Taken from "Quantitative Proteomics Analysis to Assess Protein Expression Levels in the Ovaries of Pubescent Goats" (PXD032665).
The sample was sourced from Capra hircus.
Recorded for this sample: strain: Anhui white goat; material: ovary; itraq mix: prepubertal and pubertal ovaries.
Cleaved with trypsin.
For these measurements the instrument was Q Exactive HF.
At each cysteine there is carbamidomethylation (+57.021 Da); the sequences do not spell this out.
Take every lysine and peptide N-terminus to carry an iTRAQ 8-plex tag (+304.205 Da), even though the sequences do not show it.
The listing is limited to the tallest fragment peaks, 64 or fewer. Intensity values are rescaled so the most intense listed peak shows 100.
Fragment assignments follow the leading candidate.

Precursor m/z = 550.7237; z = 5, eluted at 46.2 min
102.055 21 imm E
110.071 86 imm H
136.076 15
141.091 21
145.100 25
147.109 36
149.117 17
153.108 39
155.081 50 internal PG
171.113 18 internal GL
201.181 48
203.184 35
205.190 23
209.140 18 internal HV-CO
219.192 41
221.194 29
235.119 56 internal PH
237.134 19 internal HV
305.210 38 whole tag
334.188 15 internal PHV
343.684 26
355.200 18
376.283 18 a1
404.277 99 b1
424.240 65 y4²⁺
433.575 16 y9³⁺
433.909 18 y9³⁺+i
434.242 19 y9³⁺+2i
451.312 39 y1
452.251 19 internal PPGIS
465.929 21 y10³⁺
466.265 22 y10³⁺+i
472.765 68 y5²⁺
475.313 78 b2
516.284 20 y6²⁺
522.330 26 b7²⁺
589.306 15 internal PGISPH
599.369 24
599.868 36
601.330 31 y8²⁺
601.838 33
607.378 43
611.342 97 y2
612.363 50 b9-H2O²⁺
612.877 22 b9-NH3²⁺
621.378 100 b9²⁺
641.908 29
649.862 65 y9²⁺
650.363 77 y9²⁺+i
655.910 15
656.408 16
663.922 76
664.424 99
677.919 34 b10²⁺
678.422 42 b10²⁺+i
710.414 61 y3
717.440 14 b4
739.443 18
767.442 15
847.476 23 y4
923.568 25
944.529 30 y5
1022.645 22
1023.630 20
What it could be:
* VALEGLRPTIPPGISPHVCK | 99%
Chemical formula: C110[13C]14H209N33[15N]2O32S
Monoisotopic mass: 2748.5934 Da
Bonds covered: 14 of 19
Protein: Scaffold protein ILK (ILK, A0A8C2RIQ7)
Species: Capra hircus
Neutral mass: 2748.582 Da
Stretches of unproven order: L3-E4, G5-R7, P8-T9, G13-I14